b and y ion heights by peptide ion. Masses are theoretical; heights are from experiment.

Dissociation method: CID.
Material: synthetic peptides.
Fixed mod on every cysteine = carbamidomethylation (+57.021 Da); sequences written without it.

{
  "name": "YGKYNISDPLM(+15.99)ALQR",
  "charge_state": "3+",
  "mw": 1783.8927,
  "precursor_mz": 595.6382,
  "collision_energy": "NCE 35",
  "mz": [422.739, 634.334, 576.290, 487.299, 649.808, 523.769, 580.311, 480.253, 739.377, 941.436, 471.222, 844.471, 805.898, 826.409, 519.748, 416.262, 741.869, 303.178, 685.326, 811.422, 413.708, 747.418, 626.293, 782.911, 317.671, 244.153, 959.498, 718.864, 175.119, 370.192, 512.250, 637.332, 1151.573, 374.213, 1046.530, 221.092],
  "h": [100, 51, 44, 37, 35, 32, 31, 30, 30, 28, 18, 18, 15, 14, 13, 12, 12, 10, 10, 10, 9, 9, 8, 7, 6, 5, 5, 4, 3, 3, 3, 3, 3, 2, 2, 1],
  "ion": ["y(7)(2+)", "y(5)", "b(10)(2+)", "y(4)", "b(11)(2+)", "y(9)(2+)", "y(10)(2+)", "y(8)(2+)", "b(6)", "b(8)", "b(8)(2+)", "y(7)", "b(14)(2+)", "b(7)", "b(9)(2+)", "y(3)", "b(13)(2+)", "y(2)", "b(12)(2+)", "y(14)(2+)", "b(7)(2+)", "y(6)", "b(5)", "y(13)(2+)", "y(5)(2+)", "y(4)(2+)", "y(8)", "y(12)(2+)", "y(1)", "b(6)(2+)", "b(4)", "y(11)(2+)", "b(10)", "y(6)(2+)", "y(9)", "b(2)"]
}

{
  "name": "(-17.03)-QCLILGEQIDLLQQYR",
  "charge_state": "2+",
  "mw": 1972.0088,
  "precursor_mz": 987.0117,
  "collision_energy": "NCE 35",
  "mz": [594.299, 935.495, 1038.529, 1379.724, 707.383, 1362.701, 1266.640, 498.238, 1176.637, 611.322, 466.241, 1048.579, 1475.785, 385.154, 820.468, 1798.904, 1153.556, 851.480, 797.386, 794.938, 668.344, 738.396, 338.182, 1635.841, 925.445, 1305.680, 1507.782, 931.496, 681.854],
  "h": [100, 87, 70, 67, 61, 56, 47, 40, 38, 37, 30, 29, 28, 27, 24, 24, 23, 22, 21, 17, 15, 14, 13, 13, 12, 11, 4, 3, 1],
  "ion": ["y(4)", "y(7)", "b(9)", "b(12)", "y(5)", "y(11)", "b(11)", "b(4)", "y(9)", "b(5)", "y(3)", "y(8)", "y(12)", "b(3)", "y(6)", "b(15)", "b(10)", "y(14)(2+)", "b(7)", "y(13)(2+)", "b(6)", "y(12)(2+)", "y(2)", "b(14)", "b(8)", "y(10)", "b(13)", "y(15)(2+)", "y(11)(2+)"]
}

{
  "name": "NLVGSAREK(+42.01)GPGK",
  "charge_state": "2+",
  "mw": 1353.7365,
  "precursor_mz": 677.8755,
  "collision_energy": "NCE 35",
  "mz": [1028.548, 564.312, 997.543, 827.437, 1127.617, 514.778, 528.314, 620.854, 1054.564, 327.203, 358.208, 884.495, 301.187, 1208.638, 542.293, 971.527, 228.134, 813.458, 576.312, 657.357, 499.275, 698.394, 384.224, 407.233, 471.256, 486.267, 604.823, 204.134, 414.222],
  "h": [100, 92, 42, 31, 29, 27, 27, 24, 24, 19, 17, 15, 13, 13, 12, 12, 9, 8, 7, 6, 4, 4, 3, 3, 3, 3, 3, 2, 2],
  "ion": ["y(10)", "y(11)(2+)", "b(9)", "b(8)", "y(11)", "y(10)(2+)", "y(5)", "y(12)(2+)", "b(10)", "b(3)", "y(4)", "y(8)", "y(3)", "b(12)", "b(6)", "y(9)", "b(2)", "y(7)", "b(11)(2+)", "y(6)", "b(9)(2+)", "b(7)", "b(4)", "y(7)(2+)", "b(5)", "y(9)(2+)", "b(12)(2+)", "y(2)", "b(8)(2+)"]
}

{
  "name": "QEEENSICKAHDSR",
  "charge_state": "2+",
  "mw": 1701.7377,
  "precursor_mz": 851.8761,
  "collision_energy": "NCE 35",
  "mz": [262.151, 1441.601, 723.326, 873.400, 585.274, 514.237, 713.369, 1187.559, 1073.516, 377.178, 594.283, 986.484, 658.804, 1189.515, 787.847, 1316.601, 1326.574, 830.353, 1118.478, 764.820, 1445.644, 516.194, 537.261, 630.237, 387.151, 990.383, 1528.633],
  "h": [100, 66, 59, 59, 56, 43, 26, 24, 22, 16, 16, 16, 12, 10, 7, 7, 7, 6, 6, 4, 4, 3, 3, 3, 1, 1, 1],
  "ion": ["y(2)", "b(12)", "y(12)(2+)", "y(7)", "y(5)", "y(4)", "y(6)", "y(10)", "y(9)", "y(3)", "y(10)(2+)", "y(8)", "y(11)(2+)", "b(10)", "y(13)(2+)", "y(11)", "b(11)", "b(7)", "b(9)", "b(13)(2+)", "y(12)", "b(4)", "y(9)(2+)", "b(5)", "b(3)", "b(8)", "b(13)"]
}

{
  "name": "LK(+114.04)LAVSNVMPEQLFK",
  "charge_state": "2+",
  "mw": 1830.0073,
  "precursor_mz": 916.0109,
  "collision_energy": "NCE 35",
  "mz": [761.419, 1192.603, 1070.603, 892.460, 639.419, 1475.793, 1362.709, 1291.672, 939.562, 726.451, 859.469, 1105.571, 469.313, 356.229, 991.528, 540.350, 535.324, 840.494, 1537.841, 407.265, 470.285, 769.424, 1296.698, 1424.757, 294.181, 664.366, 1684.909, 584.331, 681.858, 738.400, 842.958, 646.339, 712.882, 1167.655],
  "h": [100, 77, 55, 54, 37, 37, 31, 29, 26, 17, 17, 17, 16, 13, 13, 12, 6, 6, 6, 5, 4, 4, 4, 4, 3, 3, 3, 2, 2, 2, 2, 1, 1, 1],
  "ion": ["y(6)", "y(10)", "b(9)", "y(7)", "b(5)", "y(13)", "y(12)", "y(11)", "b(8)", "b(6)", "y(14)(2+)", "y(9)", "b(3)", "b(2)", "y(8)", "b(4)", "y(4)", "b(7)", "b(13)", "y(3)", "b(8)(2+)", "b(13)(2+)", "b(11)", "b(12)", "y(2)", "y(5)", "b(14)", "b(10)(2+)", "y(12)(2+)", "y(13)(2+)", "b(14)(2+)", "y(11)(2+)", "b(12)(2+)", "b(10)"]
}

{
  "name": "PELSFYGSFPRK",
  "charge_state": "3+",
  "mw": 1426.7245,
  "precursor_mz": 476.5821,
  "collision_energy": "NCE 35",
  "mz": [601.322, 665.843, 400.267, 544.780, 691.389, 227.103, 346.198, 574.287, 427.730, 547.335, 501.264, 634.367, 340.187, 274.171, 317.687, 737.350, 427.219, 794.372, 854.452, 200.637, 641.317, 881.404],
  "h": [100, 36, 33, 32, 28, 21, 17, 17, 13, 12, 11, 10, 8, 6, 6, 5, 4, 4, 4, 3, 3, 3],
  "ion": ["y(10)(2+)", "y(11)(2+)", "y(3)", "y(9)(2+)", "y(6)", "b(2)", "y(6)(2+)", "b(5)", "y(7)(2+)", "y(4)", "y(8)(2+)", "y(5)", "b(3)", "y(4)(2+)", "y(5)(2+)", "b(6)", "b(4)", "b(7)", "y(7)", "y(3)(2+)", "b(11)(2+)", "b(8)"]
}

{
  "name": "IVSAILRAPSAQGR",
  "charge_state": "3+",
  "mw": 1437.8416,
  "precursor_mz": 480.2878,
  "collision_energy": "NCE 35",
  "mz": [613.852, 615.321, 213.160, 534.817, 421.733, 461.298, 570.336, 663.386, 308.164, 412.771, 371.229, 686.358, 300.192, 597.397, 824.535],
  "h": [100, 16, 14, 8, 4, 4, 4, 4, 3, 3, 2, 2, 1, 1, 1],
  "ion": ["y(12)(2+)", "y(6)", "b(2)", "y(10)(2+)", "y(8)(2+)", "b(9)(2+)", "y(11)(2+)", "y(13)(2+)", "y(6)(2+)", "b(8)(2+)", "b(4)", "y(7)", "b(3)", "b(6)", "b(8)"]
}

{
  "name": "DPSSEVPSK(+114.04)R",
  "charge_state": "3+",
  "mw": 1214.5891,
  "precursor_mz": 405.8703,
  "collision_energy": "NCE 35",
  "mz": [301.174, 387.151, 601.342, 615.262, 516.194, 502.262, 350.709, 213.087, 504.289, 458.746, 550.788, 300.119, 175.119, 417.257, 415.230, 700.410],
  "h": [100, 30, 28, 24, 22, 19, 11, 10, 9, 6, 5, 3, 2, 2, 1, 1],
  "ion": ["y(4)(2+)", "b(4)", "y(4)", "b(6)", "b(5)", "y(8)(2+)", "y(5)(2+)", "b(2)", "y(3)", "y(7)(2+)", "y(9)(2+)", "b(3)", "y(1)", "y(2)", "y(6)(2+)", "y(5)"]
}

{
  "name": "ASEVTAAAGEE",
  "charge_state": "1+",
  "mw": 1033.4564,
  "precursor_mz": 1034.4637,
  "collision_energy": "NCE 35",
  "mz": [887.411, 701.346, 630.309, 758.368, 559.272, 648.284, 547.236, 476.199, 747.352, 876.395, 405.162, 488.235],
  "h": [100, 55, 37, 23, 15, 15, 9, 6, 5, 4, 3, 1],
  "ion": ["b(10)", "b(8)", "b(7)", "b(9)", "b(6)", "y(7)", "y(6)", "y(5)", "y(8)", "y(9)", "y(4)", "b(5)"]
}

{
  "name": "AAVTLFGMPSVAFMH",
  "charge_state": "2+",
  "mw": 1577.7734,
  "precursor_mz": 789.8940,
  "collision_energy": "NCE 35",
  "mz": [976.438, 1123.506, 919.416, 603.350, 456.282, 505.223, 660.372, 604.291, 434.186, 669.323, 1236.590, 1145.602, 718.857, 1074.565, 691.323, 1337.638, 287.117, 343.198, 562.257, 975.497, 1292.671],
  "h": [100, 74, 32, 24, 15, 13, 13, 11, 8, 8, 8, 6, 5, 5, 4, 4, 3, 2, 2, 1, 1],
  "ion": ["y(9)", "y(10)", "y(8)", "b(6)", "b(5)", "y(4)", "b(7)", "y(5)", "y(3)", "y(12)(2+)", "y(11)", "b(12)", "y(13)(2+)", "b(11)", "y(6)", "y(12)", "y(2)", "b(4)", "y(10)(2+)", "b(10)", "b(13)"]
}

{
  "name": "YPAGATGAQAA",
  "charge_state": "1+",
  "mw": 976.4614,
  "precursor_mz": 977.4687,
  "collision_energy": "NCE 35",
  "mz": [888.421, 817.384, 689.325, 814.405, 717.353, 561.267, 518.257, 618.288, 646.315, 460.219, 589.294, 332.160, 389.182],
  "h": [100, 79, 36, 17, 13, 12, 11, 11, 10, 7, 4, 2, 1],
  "ion": ["b(10)", "b(9)", "b(8)", "y(10)", "y(9)", "b(6)", "y(6)", "b(7)", "y(8)", "b(5)", "y(7)", "b(3)", "b(4)"]
}

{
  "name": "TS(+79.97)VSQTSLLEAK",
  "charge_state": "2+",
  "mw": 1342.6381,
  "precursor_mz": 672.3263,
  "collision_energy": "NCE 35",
  "mz": [976.531, 761.440, 660.393, 347.193, 889.499, 573.361, 460.277, 1075.599, 583.212, 218.150, 538.303, 1126.503, 269.053, 488.769, 455.154, 621.802, 1197.540, 368.122, 997.460, 445.253, 684.260, 884.376, 381.224, 771.292],
  "h": [100, 79, 57, 46, 39, 38, 36, 24, 23, 21, 14, 14, 10, 10, 8, 8, 8, 7, 7, 6, 5, 5, 3, 2],
  "ion": ["y(9)", "y(7)", "y(6)", "y(3)", "y(8)", "y(5)", "y(4)", "y(10)", "b(5)", "y(2)", "y(10)(2+)", "b(10)", "b(2)", "y(9)(2+)", "b(4)", "y(11)(2+)", "b(11)", "b(3)", "b(9)", "y(8)(2+)", "b(6)", "b(8)", "y(7)(2+)", "b(7)"]
}

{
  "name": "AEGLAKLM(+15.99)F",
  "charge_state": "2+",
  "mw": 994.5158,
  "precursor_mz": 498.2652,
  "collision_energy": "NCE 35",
  "mz": [795.443, 625.338, 415.726, 201.087, 371.193, 830.444, 554.301, 258.108, 442.230, 166.086, 313.122, 426.206, 683.409, 738.422, 398.225, 570.325, 462.747, 369.715],
  "h": [100, 88, 44, 33, 33, 29, 22, 15, 13, 12, 10, 9, 8, 8, 7, 5, 4, 2],
  "ion": ["y(7)", "y(5)", "b(8)(2+)", "b(2)", "b(4)", "b(8)", "y(4)", "b(3)", "b(5)", "y(1)", "y(2)", "y(3)", "b(7)", "y(6)", "y(7)(2+)", "b(6)", "y(8)(2+)", "y(6)(2+)"]
}

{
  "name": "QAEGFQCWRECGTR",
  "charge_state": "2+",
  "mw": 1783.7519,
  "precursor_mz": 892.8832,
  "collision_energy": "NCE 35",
  "mz": [728.814, 828.854, 493.219, 622.261, 793.335, 1292.548, 661.294, 805.827, 1610.647, 333.188, 700.303, 778.362, 1163.505, 482.725, 582.256, 821.325, 562.740, 646.777, 1124.472, 1452.578, 276.167, 329.146, 964.442],
  "h": [100, 37, 17, 10, 10, 10, 5, 5, 5, 4, 4, 4, 4, 3, 3, 3, 2, 2, 2, 2, 1, 1, 1],
  "ion": ["y(11)(2+)", "y(13)(2+)", "y(4)", "y(5)", "y(12)(2+)", "b(10)", "b(6)", "b(13)(2+)", "b(13)", "y(3)", "y(10)(2+)", "y(6)", "b(9)", "y(7)(2+)", "b(9)(2+)", "b(7)", "y(8)(2+)", "b(10)(2+)", "y(8)", "b(11)", "y(2)", "b(3)", "y(7)"]
}